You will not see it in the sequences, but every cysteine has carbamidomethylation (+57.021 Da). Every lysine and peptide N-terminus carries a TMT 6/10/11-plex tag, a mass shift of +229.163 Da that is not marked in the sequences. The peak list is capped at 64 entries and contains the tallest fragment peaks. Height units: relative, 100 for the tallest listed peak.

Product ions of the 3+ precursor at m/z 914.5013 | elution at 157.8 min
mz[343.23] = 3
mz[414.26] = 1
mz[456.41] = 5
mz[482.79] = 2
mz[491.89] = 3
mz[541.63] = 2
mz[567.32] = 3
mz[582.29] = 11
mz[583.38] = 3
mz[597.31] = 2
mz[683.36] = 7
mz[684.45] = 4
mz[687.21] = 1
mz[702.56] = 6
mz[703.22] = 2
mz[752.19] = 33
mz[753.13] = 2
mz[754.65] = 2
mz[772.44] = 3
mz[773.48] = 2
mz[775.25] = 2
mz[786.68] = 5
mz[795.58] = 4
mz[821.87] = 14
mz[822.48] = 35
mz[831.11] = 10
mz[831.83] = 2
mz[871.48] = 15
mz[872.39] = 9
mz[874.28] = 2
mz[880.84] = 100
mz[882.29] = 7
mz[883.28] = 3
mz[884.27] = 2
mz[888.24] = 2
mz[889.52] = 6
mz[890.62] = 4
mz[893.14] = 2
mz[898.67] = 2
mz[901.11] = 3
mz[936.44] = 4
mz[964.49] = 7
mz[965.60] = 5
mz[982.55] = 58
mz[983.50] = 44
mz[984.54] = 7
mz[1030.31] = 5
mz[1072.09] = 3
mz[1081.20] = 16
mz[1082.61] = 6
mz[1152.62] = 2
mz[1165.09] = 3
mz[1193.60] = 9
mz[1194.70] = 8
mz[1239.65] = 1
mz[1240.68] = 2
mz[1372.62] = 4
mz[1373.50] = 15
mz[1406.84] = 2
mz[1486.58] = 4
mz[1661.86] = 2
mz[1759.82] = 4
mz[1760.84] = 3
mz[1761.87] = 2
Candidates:
- LAQEEAPGPAPLVSAVPMATPAPAAR (prob. 90%)
Theoretical neutral mass: 2740.4785 Da
Error: +1.3 ppm
Intensity explained: 69%
Bonds covered: 9 of 25
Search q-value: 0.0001
Protein: Calmodulin-regulated spectrin-associated protein 3 (CAMSAP3, Q9P1Y5)
Species: Homo sapiens
Precursor neutral mass: 2740.482 Da
Peak identities: 343.23 b1, 491.89 y10^2, 582.29 y6, 583.38 y6 iso1, 597.31 b10^2, 683.36 y7, 684.45 y7 iso1, 752.19 b13^2, 772.44 a5, 795.58 b14^2, 821.87 b15-H2O^2, 831.11 b15^2, 871.48 b6, 872.39 b6 iso1, 880.84 b16^2, 936.44 y20^2, 964.49 y10-H2O, 965.60 y10-H2O iso1, 982.55 y10, 983.50 y10 iso1, 1030.31 b19^2, 1152.62 y12, 1193.60 b10, 1194.70 b10 iso1, 1239.65 y13, 1759.82 b16, 1760.84 b16 iso1

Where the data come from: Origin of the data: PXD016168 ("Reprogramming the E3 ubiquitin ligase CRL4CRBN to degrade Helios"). Taxon: Homo sapiens. Conditions of this sample: run type: fraction series; strain: Jurkat; material: cells; health: T-cell acute lymphoblastic leukemia cell line; time: 4 hours; tmt channels: vehicle (DMSO) x3, ALV1 1 µM, ALV2 1 µM; fraction: 3. Protease for the digest: trypsin. Fragment spectra were generated by CID and measured on Orbitrap Fusion Lumos. Fragment masses are of low resolution, good to about 0.5 m/z.